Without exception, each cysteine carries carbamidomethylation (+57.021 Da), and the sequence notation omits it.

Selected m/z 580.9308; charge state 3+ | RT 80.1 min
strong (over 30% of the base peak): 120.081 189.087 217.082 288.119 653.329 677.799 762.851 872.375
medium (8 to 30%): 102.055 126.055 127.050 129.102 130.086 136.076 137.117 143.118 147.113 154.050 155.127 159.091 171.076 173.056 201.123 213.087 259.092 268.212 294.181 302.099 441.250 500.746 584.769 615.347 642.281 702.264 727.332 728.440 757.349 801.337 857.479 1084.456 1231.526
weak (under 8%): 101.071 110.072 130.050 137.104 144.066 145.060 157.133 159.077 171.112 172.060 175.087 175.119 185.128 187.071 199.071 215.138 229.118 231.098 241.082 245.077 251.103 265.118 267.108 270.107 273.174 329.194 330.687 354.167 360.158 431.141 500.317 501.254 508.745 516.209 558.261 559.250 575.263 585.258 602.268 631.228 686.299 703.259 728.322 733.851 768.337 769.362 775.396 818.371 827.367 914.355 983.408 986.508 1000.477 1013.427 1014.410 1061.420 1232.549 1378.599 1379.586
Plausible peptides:
- SEAVADREDDPN[Deamidated]FFK (confidence 0.99)
Formula: C75H109N19O29
Mass error: +3.9 ppm
Cleavages seen: 10 of 14
Protein match: Glutamate dehydrogenase 1, mitochondrial (GLUD1, P00367)
Taxon: Homo sapiens
Observed mass: 1739.771 Da
Labelled peaks:
- y(1), 147.113
- y(2), 294.181
- y(3), 441.250
- y(5), 653.329
- y(9)++, 584.769
- y(10)++, 642.281
- y(11)++, 677.799
- y(12)++, 727.332
- y(13)++, 762.851
- y(14)++, 827.367
- b(2), 217.082
- b(3), 288.119
- y(1)-H2O, 129.102
- y(1)-NH3, 130.086
- y(14)-H2O++, 818.371
- b(2)-H2O, 199.071
- b(3)-H2O, 270.107
- a(2), 189.087
- int(AV-CO), 143.118
- int(AD-CO), 159.077
- int(AV), 171.112
- int(AD), 187.071
- int(DP), 213.087
- int(ED), 245.077
- int(PN[Deamidated]F), 360.158
- int(DRED), 516.209
- immonium E, 102.055
- immonium F, 120.081

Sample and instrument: Sample source (organism): Homo sapiens. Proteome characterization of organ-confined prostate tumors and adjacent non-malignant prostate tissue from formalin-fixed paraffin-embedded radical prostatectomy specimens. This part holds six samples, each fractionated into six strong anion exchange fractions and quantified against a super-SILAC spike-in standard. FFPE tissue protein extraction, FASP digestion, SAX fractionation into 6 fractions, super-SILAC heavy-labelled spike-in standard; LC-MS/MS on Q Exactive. Sample details: material: prostate tissue, FFPE radical prostatectomy; extract: whole cell protein extract, FASP digest; method: super-SILAC spike-in, SAX fractionation, Q Exactive. Fragmentation was carried out by HCD.